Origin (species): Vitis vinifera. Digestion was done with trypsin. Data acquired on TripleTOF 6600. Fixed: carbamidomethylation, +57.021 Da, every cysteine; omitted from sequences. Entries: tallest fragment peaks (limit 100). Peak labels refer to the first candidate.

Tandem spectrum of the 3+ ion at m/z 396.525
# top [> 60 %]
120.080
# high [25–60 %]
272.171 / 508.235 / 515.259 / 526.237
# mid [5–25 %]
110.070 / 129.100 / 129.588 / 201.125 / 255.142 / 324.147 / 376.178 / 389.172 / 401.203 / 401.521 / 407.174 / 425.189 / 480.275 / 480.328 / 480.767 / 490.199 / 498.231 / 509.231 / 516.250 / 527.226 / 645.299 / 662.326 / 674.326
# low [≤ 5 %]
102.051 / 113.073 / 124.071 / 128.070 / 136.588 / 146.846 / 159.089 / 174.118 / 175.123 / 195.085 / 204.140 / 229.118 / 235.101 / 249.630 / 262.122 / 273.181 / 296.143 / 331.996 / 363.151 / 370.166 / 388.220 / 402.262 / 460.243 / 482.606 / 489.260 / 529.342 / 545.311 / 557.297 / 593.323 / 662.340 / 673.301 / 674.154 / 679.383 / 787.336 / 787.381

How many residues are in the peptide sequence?
Residues: 9.

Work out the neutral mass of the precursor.
1186.553 Da, from (m/z − 1.00728) × 3.

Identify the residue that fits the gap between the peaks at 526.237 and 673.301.
The gap amounts to 147.064; the matching residue is phenylalanine (F) at residue mass 147.068.

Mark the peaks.
120.08 -> F immonium, 515.26 -> y4, 272.17 -> y2, 526.24 -> b4, 508.24 -> b4-H2O, 324.15 -> b2, 645.30 -> y5-NH3, 498.23 -> y4-NH3, 509.23 -> b4-H2O isotope, 425.19 -> b3, 255.14 -> y2-NH3, 401.20 -> y3, 110.07 -> H immonium, 407.17 -> b3-H2O, 662.33 -> y5, 128.07 -> y2-NH3 2+, 175.12 -> y1, 296.14 -> a2, 673.30 -> b5, 787.34 -> b6, 102.05 -> E immonium, 136.59 -> y2 2+, 159.09 -> W immonium, 262.12 -> FN internal

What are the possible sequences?
HWTTFNEPR
Confidence: 99%

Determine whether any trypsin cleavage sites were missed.
Missed sites: 0.

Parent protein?
Beta-glucosidase 44 (BGLU44_2, A0A438EDM0), residues 239 to 247 (shared; other genes: 2).

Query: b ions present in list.
b2, b3, b4, b5 and b6.

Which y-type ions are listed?
y1, y2, y3, y4 and y5.